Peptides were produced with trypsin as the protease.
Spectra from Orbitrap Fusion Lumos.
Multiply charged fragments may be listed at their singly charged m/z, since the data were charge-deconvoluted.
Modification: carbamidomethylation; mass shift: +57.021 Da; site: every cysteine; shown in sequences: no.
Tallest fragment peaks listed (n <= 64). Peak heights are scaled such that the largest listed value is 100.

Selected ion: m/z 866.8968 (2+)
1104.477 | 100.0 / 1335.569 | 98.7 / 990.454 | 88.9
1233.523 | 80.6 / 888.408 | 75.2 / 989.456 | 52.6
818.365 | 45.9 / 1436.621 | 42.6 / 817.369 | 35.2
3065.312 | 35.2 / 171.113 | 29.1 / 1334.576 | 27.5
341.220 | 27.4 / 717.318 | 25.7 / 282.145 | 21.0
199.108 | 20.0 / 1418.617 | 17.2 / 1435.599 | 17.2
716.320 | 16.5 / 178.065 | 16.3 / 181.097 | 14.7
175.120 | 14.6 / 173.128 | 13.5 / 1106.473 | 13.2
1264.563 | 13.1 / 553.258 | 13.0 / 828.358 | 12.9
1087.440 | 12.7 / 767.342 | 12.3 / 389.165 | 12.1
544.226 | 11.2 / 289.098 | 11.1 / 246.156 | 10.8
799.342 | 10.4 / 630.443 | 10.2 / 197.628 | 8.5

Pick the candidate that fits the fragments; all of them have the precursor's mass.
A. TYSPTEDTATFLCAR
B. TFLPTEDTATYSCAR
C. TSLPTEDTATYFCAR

Answer: C
Matched ions (b and y): 2 for A, 3 for B and 10 for C.

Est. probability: 99%
Peaks accounted for: 175.120 y1 +R | 246.156 y2 +A | 553.258 y4 +FC | 716.320 y5 +Y | 817.369 y6 +T | 888.408 y7 +A | 989.456 y8 +T | 1104.477 y9 +D | 1233.523 y10 +E | 1334.576 y11 +T | 389.165 y3-NH3 | 544.226 y9-NH3++ | 171.113 internal PT-CO | 181.097 internal PT-H2O | 199.108 internal PT